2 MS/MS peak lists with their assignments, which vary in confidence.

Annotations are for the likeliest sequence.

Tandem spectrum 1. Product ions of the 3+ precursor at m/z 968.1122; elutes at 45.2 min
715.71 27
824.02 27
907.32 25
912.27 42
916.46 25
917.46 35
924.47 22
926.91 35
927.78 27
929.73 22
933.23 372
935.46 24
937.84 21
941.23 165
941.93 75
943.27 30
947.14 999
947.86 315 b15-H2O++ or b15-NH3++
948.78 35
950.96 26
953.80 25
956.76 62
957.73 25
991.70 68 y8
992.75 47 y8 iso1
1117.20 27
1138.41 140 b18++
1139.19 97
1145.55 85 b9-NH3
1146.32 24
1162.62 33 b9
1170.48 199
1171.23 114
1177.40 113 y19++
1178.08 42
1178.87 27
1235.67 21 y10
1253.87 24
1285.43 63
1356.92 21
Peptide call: C(cam)C(cam)TKPESE(me)RM(ox)PC(cam)TEDYLSLILNR - 0.10; alternatively C(cam)C(cam)TKPE(me)SERM(ox)PC(cam)TEDYLSLILNR - 0.10; alternatively C(cam)C(cam)TK(me)PESERM(ox)PC(cam)TEDYLSLILNR - 0.10; alternatively something else - 0.70
Same sequence; the site is what is uncertain.

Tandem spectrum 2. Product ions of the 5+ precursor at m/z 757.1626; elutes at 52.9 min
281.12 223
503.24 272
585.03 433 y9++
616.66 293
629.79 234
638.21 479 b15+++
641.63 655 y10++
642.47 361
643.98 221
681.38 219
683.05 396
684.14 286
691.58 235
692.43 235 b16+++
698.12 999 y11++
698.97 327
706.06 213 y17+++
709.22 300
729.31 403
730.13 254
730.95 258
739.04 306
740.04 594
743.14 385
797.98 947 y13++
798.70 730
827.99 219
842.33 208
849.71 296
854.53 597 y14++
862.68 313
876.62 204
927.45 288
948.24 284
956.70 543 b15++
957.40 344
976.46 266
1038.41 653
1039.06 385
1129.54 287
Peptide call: C(pam)C(cam)TKPESERM(ox)PC(cam)TEDYLSLILNRLC(cam)VLHEK - 0.30; alternatively something else - 0.70

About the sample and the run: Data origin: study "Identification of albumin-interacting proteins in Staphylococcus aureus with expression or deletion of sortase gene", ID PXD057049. Sampled organism(s): Staphylococcus aureus. The study examines how Staphylococcus aureus forms biofilms in vivo, where albumin is a major matrix component. Proteins from wild-type and sortase A (srtA) deletion mutant cell extracts were pulled down with albumin-conjugated beads, in triplicate, to find cell wall proteins that bind albumin. Conditions of this sample: genotype: srtA deletion; treatment: albumin bait; extract: albumin pull-down. Digestion enzyme: trypsin. The peptide ions were fragmented by CID; the mass spectrometer was LTQ Orbitrap Elite. Fragment m/z values are accurate only to about 0.5.